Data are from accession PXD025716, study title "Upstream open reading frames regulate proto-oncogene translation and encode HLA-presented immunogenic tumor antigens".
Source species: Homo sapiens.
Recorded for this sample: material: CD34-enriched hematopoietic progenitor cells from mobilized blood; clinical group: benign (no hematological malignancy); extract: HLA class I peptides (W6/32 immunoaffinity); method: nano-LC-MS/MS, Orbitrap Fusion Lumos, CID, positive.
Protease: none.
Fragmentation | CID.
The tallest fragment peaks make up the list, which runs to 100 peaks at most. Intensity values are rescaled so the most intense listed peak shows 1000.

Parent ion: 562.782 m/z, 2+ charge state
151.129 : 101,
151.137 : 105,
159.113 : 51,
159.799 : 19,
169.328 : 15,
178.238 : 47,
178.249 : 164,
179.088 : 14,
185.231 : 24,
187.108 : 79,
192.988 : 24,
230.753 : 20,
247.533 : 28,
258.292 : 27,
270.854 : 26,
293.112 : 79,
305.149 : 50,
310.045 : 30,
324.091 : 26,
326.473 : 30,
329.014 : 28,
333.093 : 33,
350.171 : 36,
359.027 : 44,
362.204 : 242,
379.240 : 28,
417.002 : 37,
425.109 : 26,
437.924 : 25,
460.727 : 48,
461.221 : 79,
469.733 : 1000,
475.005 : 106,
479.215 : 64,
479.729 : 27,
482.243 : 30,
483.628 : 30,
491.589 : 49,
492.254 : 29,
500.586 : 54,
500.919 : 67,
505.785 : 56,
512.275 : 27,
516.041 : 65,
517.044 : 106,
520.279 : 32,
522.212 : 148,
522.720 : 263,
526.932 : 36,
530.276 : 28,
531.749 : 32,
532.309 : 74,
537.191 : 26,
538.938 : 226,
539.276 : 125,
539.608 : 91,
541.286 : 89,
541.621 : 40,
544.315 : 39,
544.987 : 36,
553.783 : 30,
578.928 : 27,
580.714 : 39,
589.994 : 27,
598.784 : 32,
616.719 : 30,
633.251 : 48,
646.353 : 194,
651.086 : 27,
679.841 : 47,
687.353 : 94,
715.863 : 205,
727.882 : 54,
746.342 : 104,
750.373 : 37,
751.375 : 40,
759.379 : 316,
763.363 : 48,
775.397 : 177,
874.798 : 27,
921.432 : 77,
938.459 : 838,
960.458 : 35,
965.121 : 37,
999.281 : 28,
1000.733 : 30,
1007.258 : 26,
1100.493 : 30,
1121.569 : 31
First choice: SVYENGLSQK 99%
PTMs: none; Formula: C48H77N13O18; Calculated monoisotopic mass: 1123.5510 Da; Intensity explained: 45%; Precursor neutral mass: 1123.549 Da
Marked peaks: [(159.113, "a2"), (187.108, "b2"), (293.112, "internal-YE"), (350.171, "b3"), (362.204, "y3"), (460.727, "y8-H2O^2+"), (461.221, "y8-NH3^2+"), (469.733, "y8^2+"), (479.215, "b4"), (532.309, "y5"), (553.783, "precursor-H2O^2+"), (633.251, "b6-NH3"), (646.353, "y6"), (746.342, "b7-NH3"), (763.363, "b7"), (775.397, "y7"), (921.432, "y8-NH3"), (938.459, "y8")]